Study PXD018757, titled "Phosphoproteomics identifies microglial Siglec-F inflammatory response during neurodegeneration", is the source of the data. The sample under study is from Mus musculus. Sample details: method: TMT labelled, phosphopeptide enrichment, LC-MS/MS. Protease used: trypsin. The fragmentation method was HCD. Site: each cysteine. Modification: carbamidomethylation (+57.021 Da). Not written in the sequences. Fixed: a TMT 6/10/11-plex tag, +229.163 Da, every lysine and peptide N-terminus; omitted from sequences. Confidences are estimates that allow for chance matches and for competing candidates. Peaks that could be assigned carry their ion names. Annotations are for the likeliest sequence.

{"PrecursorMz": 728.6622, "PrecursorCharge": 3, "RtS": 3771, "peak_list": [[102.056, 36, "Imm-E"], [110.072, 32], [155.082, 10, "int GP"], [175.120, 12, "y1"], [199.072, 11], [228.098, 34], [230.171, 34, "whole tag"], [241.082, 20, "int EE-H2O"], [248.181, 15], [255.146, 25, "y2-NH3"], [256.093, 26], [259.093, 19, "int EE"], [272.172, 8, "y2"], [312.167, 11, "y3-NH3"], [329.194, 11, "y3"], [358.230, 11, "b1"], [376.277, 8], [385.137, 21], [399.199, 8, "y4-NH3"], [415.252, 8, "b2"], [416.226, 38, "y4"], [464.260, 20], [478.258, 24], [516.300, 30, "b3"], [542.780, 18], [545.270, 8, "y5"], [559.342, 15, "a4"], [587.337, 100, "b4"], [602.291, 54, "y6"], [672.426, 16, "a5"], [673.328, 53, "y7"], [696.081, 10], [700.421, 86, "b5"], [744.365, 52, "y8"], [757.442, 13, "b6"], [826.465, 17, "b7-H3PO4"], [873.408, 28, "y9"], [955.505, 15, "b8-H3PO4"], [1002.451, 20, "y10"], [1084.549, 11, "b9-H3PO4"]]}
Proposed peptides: {"QGTAIGS(+79.97)EEEEAAGESGPR": "99%"}
Molecular formula: C82[13C]4H140N24[15N]O39P
Theoretical neutral mass: 2182.9582 Da
Precursor mass error: +3.0 ppm
Protein: G patch domain-containing protein 4 (Gpatch4, Q3TFK5)
Organism: Mus musculus
Precursor neutral mass: 2182.965 Da